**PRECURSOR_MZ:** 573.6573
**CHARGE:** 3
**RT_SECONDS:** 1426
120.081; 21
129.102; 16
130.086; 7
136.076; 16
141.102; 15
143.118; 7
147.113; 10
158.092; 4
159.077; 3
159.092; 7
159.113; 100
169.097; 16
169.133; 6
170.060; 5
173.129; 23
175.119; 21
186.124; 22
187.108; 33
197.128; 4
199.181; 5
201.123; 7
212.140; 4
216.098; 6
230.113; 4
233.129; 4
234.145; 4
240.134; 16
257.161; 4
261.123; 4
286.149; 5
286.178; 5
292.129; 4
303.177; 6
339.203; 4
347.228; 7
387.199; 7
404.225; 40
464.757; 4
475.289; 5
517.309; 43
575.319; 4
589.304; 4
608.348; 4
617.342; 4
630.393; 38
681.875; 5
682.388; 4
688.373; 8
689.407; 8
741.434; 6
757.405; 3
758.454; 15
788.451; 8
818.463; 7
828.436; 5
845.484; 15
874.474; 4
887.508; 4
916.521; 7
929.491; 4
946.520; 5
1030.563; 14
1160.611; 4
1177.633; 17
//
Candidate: SVVAK[Carbamidomethyl]FNASQLITQR (90%)
Mods: carbamidomethylation on K5 | Calculated monoisotopic mass: 1717.9475 Da | Error: +1.5 ppm | Backbone bonds with an ion: 13 of 14 | Protein: Prohibitin-2 (PHB2, Q99623) | Position in protein: 143-157 | Residues the ladder does not order: S1-V2
Identified fragments: 175.119 y1 +R, 303.177 y2 +Q, 404.225 y3 +T, 517.309 y4 +I, 630.393 y5 +L, 758.454 y6 +Q, 845.484 y7 +S, 916.521 y8 +A, 1030.563 y9 +N, 1177.633 y10 +F, 681.875 y11 2+ +K[Carbamidomethyl], 187.108 b2 +SV, 286.178 b3 +V, 874.474 b8, 158.092 y1-NH3, 286.149 y2-NH3, 387.199 y3-NH3, 1160.611 y10-NH3, 169.097 b2-H2O, 339.203 b4-H2O, 159.113 a2, 159.077 internal-AS, 216.098 internal-SQ, 230.113 internal-TQ, 257.161 internal-AK[Carbamidomethyl], 120.081 imm(F)

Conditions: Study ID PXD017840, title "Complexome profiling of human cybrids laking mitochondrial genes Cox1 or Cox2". The sample comes from Homo sapiens. Recorded for this sample: run type: fraction series; strain: 143B osteosarcoma-derived cybrid; genotype: lacking mitochondrial MT-CO2 (Cox2); extract: blue-native gel slice, in-gel tryptic digest; fraction: 37. Enzymatic digestion was performed using trypsin. MS2 spectra: HCD, acquired on Q Exactive.